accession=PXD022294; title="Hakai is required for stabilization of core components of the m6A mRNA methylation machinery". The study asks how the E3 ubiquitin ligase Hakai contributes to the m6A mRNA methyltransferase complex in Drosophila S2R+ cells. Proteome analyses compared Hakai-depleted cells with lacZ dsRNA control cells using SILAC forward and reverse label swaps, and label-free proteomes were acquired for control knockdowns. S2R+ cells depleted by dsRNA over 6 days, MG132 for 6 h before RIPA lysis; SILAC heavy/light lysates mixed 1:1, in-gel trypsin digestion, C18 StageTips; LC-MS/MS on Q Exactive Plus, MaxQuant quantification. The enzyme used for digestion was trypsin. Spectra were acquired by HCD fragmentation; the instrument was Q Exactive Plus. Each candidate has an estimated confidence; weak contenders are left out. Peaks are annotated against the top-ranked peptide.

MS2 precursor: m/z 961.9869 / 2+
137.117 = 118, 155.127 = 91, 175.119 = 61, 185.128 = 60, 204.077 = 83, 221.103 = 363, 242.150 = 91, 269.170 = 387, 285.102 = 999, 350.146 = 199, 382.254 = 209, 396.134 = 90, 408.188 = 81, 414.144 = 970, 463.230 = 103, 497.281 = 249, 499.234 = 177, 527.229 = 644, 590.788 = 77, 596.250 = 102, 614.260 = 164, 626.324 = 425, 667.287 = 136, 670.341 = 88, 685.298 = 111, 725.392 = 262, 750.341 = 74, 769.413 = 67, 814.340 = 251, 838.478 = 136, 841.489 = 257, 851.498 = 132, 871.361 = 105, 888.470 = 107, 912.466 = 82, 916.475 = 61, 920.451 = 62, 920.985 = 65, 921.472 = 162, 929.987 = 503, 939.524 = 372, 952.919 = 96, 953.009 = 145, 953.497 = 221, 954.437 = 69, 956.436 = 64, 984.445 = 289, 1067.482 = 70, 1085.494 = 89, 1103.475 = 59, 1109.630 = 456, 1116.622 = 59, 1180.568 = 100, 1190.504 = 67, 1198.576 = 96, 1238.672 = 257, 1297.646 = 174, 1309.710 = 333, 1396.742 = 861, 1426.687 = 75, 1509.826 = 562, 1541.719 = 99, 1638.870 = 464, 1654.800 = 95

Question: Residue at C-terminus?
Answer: Lysine (K).

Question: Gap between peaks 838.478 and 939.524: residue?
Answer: The match is threonine (T): gap 101.046, residue mass 101.048.

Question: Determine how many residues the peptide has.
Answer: Its length is 17 residues.

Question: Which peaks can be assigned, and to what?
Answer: 155.127: y1 +K(+8); 269.170: y2 +N; 382.254: y3 +I; 497.281: y4 +D; 626.324: y5 +E; 725.392: y6 +V; 838.478: y7 +L; 939.524: y8 +T; 1109.630: y10 +GI; 1238.672: y11 +E; 1309.710: y12 +A; 1396.742: y13 +S; 1509.826: y14 +I; 1638.870: y15 +E; 888.470: y16^2 +H; 285.102: b2 +M(ox)H; 414.144: b3 +E; 527.229: b4 +I; 614.260: b5 +S; 685.298: b6 +A; 814.340: b7 +E; 871.361: b8 +G; 984.445: b9 +I; 1085.494: b10 +T; 1198.576: b11 +L; 1297.646: b12 +V; 1426.687: b13 +E; 1541.719: b14 +D; 1654.800: b15 +I; 137.117: y1-H2O; 221.103: b2-CH4SO; 350.146: b3-CH4SO; 396.134: b3-H2O; 463.230: b4-CH4SO; 596.250: b5-H2O; 667.287: b6-H2O; 750.341: b7-CH4SO; 920.451: b9-CH4SO; 1067.482: b10-H2O; 1180.568: b11-H2O; 590.788: b11-H2O^2; 499.234: a4; 929.987: prec-CH4SO^2

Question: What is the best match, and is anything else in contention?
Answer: M(ox)HEISAEGITLVEDINK(+8) [98%]

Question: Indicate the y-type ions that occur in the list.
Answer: y1, y2, y3, y4, y5, y6, y7, y8, y10, y11, y12, y13, y14, y15 and y16.

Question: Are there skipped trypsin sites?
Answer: No site was missed.